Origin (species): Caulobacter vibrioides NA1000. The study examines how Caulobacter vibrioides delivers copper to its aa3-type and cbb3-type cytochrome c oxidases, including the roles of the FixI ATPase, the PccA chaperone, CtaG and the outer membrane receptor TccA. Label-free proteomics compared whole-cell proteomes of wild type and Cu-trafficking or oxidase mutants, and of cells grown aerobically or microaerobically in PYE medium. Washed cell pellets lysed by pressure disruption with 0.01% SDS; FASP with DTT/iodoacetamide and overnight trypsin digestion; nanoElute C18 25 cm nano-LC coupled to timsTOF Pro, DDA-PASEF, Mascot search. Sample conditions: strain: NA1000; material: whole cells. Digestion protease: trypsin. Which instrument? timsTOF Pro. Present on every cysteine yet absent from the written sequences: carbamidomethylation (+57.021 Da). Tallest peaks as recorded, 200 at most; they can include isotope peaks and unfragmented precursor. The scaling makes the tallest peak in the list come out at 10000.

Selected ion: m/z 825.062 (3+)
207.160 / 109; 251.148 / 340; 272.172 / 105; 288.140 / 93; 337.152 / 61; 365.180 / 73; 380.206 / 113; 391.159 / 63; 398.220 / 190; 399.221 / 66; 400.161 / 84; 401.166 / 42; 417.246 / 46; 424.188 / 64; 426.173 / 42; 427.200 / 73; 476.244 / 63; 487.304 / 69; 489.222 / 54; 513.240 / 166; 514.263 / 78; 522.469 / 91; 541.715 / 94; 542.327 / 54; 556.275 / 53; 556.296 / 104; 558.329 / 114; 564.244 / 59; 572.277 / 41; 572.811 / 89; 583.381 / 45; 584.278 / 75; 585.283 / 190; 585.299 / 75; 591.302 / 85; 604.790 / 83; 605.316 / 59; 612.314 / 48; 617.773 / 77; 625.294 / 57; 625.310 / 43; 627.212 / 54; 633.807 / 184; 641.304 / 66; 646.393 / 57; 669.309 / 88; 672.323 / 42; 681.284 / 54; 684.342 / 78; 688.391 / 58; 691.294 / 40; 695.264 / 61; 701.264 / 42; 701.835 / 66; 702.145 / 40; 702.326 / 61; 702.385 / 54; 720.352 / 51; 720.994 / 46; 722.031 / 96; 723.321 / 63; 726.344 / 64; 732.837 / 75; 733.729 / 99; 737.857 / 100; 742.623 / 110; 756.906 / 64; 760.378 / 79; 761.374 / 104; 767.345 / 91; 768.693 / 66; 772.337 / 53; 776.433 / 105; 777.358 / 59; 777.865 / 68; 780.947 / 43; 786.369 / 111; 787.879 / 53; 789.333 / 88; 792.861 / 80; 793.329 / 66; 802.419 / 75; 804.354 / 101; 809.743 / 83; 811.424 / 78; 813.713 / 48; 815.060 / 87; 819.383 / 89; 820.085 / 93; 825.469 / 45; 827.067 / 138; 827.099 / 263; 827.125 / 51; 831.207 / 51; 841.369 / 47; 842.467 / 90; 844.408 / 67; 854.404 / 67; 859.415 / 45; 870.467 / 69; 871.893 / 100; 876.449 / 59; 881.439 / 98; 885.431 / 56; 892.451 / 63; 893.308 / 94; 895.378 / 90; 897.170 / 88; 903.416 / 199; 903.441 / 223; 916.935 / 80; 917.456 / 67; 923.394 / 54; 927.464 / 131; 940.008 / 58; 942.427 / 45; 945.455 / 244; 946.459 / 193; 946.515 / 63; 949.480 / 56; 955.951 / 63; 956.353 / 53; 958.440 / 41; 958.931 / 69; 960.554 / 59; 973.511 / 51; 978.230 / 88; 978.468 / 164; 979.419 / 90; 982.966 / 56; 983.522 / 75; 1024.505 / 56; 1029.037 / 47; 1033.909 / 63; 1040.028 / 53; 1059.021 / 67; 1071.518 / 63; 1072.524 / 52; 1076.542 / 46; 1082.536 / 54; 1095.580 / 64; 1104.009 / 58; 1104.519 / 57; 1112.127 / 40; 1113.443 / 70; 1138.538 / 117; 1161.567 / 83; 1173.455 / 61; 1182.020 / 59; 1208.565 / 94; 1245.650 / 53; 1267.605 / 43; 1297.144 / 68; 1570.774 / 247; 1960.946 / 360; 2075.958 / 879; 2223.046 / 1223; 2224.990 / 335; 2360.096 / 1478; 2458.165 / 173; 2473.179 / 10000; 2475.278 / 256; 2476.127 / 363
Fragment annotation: 2473.179 p, 2360.096 y21, 2223.046 y20, 2075.958 y19, 1960.946 y18, 251.148 b2, 1570.774 y14, 945.455 y17++, 903.441 b8, 398.220 b3, 513.240 b4, 558.329 y5, 380.206 b3-H2O, 786.369 b7-H2O, 776.433 y7, 804.354 b7, 1208.565 b11, 819.383 p-NH3+++, 400.161 int HFD, 604.790 b11++, 916.935 y16++, 584.278 b5, 487.304 y4, 777.865 y14-NH3++ 13C, 399.221 b3 13C, 641.304 b6, 701.835 y12++, 726.344 b13++, 1071.518 b10, 777.358 y14-NH3++, 688.391 y6-NH3, 885.431 b8-H2O, 1072.524 b10 13C, 401.166 int HFD 13C, 958.440 b17++
Rank 1: IHFDAGYVPAHQDMDAFAQALR
Probability correct: 0.90
PTMs: none
Chemical formula: C111H161N31O32S
Matched intensity: 62%
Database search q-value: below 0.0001
Protein: 2-polyprenylphenol 6-hydroxylase accessory protein UbiB (ubiB, A0A0H3CCL8)
Position in protein: 339-360
Species: Caulobacter vibrioides